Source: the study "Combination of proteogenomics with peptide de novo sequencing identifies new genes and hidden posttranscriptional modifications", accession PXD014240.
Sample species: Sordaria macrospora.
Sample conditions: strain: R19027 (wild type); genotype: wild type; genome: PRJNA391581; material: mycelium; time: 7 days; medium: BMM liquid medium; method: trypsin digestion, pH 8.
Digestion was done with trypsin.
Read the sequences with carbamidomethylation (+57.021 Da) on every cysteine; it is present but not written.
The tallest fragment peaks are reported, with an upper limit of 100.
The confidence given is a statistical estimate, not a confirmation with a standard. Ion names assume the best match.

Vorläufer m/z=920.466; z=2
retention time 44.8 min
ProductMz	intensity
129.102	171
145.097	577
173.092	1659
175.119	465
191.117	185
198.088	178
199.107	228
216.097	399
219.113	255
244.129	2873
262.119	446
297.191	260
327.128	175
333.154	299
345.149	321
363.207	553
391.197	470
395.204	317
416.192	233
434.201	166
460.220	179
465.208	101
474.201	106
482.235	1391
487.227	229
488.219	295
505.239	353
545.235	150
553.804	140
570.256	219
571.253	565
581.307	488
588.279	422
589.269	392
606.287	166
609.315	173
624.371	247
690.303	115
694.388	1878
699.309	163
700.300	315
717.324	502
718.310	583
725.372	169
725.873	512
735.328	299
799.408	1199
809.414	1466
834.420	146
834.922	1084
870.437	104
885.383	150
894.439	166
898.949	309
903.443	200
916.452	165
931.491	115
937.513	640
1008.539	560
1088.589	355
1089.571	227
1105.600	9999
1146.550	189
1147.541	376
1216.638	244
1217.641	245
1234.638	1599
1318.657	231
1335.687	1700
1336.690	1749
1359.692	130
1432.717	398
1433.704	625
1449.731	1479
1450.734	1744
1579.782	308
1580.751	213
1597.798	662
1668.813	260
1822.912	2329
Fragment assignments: {"y1": 175.119, "y3": 395.204, "y4": 482.235, "y5": 581.307, "y6": 694.388, "y7": 809.414, "y8": 937.513, "y9": 1008.539, "y10": 1105.600, "y11": 1234.638, "y12": 1335.687, "y13": 1449.731, "y13²⁺": 725.372, "y15²⁺": 834.420, "b2": 173.092, "b3": 244.129, "b4": 391.197, "b5": 505.239, "b6": 606.287, "b7": 735.328, "b11": 1146.550, "y4-NH3": 465.208, "y11-H2O": 1216.638, "y11-NH3²⁺": 609.315, "y12-NH3": 1318.657, "y13-NH3": 1432.717, "y14-NH3": 1579.782, "b5-H2O": 487.227, "b6-H2O": 588.279, "b7-H2O": 717.324, "b7-NH3": 718.310, "a2": 145.097, "int. AF-CO": 191.117, "int. NT-H2O": 198.088, "int. NT": 216.097, "int. AF": 219.113, "int. FN": 262.119, "int. PAK": 297.191, "int. AFN": 333.154, "int. AFNT": 434.201, "int. PAKDLV": 624.371, "y11-H2O 13C": 1217.641, "y12 13C": 1336.690, "y13 13C": 1450.734}
Assignment: TAAFNTEPAKDLVSGYR
Match confidence: 99%
Modifications: none | Calculated monoisotopic mass: 1838.9163 Da | Intensity explained: 74% | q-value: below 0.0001 | Protein match: Uncharacterized protein (SMACR_09267, A0A8S8ZEP6) | Location: 139-155